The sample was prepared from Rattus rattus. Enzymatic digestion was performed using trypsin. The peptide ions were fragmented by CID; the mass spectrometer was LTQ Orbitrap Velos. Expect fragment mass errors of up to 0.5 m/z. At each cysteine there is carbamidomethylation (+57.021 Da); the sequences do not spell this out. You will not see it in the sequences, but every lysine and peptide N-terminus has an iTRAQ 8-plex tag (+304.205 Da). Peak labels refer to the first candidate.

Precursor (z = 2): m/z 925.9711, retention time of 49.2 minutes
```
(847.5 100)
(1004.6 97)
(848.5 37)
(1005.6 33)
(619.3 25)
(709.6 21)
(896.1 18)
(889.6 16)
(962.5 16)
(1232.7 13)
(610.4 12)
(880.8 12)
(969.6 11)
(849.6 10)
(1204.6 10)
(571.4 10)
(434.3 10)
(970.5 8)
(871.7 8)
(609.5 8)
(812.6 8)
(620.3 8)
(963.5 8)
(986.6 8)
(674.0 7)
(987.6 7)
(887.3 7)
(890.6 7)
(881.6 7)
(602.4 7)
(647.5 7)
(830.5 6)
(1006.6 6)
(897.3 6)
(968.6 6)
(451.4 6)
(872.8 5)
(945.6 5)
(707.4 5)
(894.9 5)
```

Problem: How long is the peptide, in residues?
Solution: Residue count: 13.

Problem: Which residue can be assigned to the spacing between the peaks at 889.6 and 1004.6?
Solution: Observed 115.0, residue mass 115.0, matched to aspartate (D).

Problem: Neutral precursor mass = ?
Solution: Neutral mass = 2 × (m/z − 1.00728) = 1849.928 Da.

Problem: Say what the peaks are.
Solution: 619.3 = y5 | 847.5 = y7 +VE | 962.5 = y8 +D | 1204.6 = y10 +LE | 709.6 = y12++ +GR | 434.3 = b1 +E | 647.5 = b3 +GR | 889.6 = b5 +LE | 1004.6 = b6 +D | 1232.7 = b8 +VE | 674.0 = b9++ +N | 602.4 = y5-NH3 | 830.5 = y7-NH3 | 945.6 = y8-NH3 | 871.7 = b5-H2O | 986.6 = b6-H2O | 620.3 = y5 iso1 | 848.5 = y7 iso1 | 872.8 = b5-H2O iso1 | 890.6 = b5 iso1 | 963.5 = y8 iso1 | 1005.6 = b6 iso1

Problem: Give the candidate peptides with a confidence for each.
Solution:
  EGRLEDVENLGCR: 99%

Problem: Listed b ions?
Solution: b1, b3, b5, b6, b8 and b9.

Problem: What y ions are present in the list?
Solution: y5, y7, y8, y10 and y12.